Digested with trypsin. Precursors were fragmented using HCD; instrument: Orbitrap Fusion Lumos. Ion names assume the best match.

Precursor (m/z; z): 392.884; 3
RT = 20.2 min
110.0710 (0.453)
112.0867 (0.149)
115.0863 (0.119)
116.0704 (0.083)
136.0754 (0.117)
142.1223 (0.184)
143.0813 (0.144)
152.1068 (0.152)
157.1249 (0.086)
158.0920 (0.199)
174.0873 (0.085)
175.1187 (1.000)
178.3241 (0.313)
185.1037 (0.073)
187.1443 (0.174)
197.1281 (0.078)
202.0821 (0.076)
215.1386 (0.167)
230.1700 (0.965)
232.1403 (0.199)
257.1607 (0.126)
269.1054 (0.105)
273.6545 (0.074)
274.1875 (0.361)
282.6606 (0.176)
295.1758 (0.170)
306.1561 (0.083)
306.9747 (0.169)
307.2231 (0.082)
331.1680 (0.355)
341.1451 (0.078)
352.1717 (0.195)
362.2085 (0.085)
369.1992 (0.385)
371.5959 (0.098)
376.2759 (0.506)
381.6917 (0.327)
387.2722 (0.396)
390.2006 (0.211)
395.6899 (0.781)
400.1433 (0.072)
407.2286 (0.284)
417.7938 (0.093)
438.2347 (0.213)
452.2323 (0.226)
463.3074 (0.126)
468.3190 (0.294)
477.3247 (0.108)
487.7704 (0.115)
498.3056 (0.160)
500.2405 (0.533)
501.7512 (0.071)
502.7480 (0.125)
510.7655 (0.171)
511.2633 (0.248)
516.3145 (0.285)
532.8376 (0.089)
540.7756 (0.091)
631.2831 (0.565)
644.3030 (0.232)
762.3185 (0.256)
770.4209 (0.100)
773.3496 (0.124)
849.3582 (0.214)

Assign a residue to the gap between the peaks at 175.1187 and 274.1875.
With a residue mass of 99.0684, valine (V) matches the gap of 99.0688.

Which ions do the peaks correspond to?
175.1187: y1; 274.1875: y2; 387.2722: y3; 516.3145: y4; 390.2006: b1; 273.6545: b2++; 331.1680: b3++; 395.6899: b4++; 452.2323: b5++; 158.0920: y1-NH3; 257.1607: y2-NH3; 498.3056: y4-H2O; 770.4209: y6-NH3; 644.3030: b3-NH3; 773.3496: b4-NH3; 362.2085: a1; 112.0867: imm. R-NH3; 230.1700: tag ion

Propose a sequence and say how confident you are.
1. (tmt)-C(cam)RDELVR [near certain, 99%]